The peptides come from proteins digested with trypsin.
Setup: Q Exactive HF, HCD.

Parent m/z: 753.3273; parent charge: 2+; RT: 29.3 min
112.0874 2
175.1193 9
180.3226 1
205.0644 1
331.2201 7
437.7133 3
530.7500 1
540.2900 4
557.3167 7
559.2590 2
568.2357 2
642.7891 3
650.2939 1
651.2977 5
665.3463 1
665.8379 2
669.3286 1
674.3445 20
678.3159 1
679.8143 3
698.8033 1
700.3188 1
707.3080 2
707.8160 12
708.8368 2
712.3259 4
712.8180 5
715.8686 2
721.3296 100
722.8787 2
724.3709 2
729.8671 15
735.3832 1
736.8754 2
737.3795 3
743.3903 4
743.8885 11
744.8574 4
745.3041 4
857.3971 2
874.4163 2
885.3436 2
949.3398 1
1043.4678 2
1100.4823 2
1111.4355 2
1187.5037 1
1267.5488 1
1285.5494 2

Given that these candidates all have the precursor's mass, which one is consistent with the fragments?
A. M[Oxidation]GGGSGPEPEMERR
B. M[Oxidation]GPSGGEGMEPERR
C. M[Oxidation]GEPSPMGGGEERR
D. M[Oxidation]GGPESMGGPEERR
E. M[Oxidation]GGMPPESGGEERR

The peptide is M[Oxidation]GPSGGEGMEPERR (B). Tally of matched b and y ions: 5 for A, 11 for B, 5 for C, 6 for D and 5 for E.

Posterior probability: 99%
Peaks accounted for: 175.1193 -> y1+, 331.2201 -> y2+, 557.3167 -> y4+, 874.4163 -> y7+, 437.7133 -> y7++, 530.7500 -> y9++, 559.2590 -> y10++, 651.2977 -> y12++, 679.8143 -> y13++, 205.0644 -> b2+, 949.3398 -> b10+, 540.2900 -> y4-NH3+, 669.3286 -> y5-NH3+, 857.3971 -> y7-NH3+, 1043.4678 -> y9-NH3+, 1100.4823 -> y10-NH3+, 1187.5037 -> y11-NH3+, 642.7891 -> y12-NH3++, 568.2357 -> b7-CH4SO+, 885.3436 -> b10-CH4SO+, 1111.4355 -> b12-CH4SO+, 721.3296 -> precursor-CH4SO++, 112.0874 -> imm(R-NH3)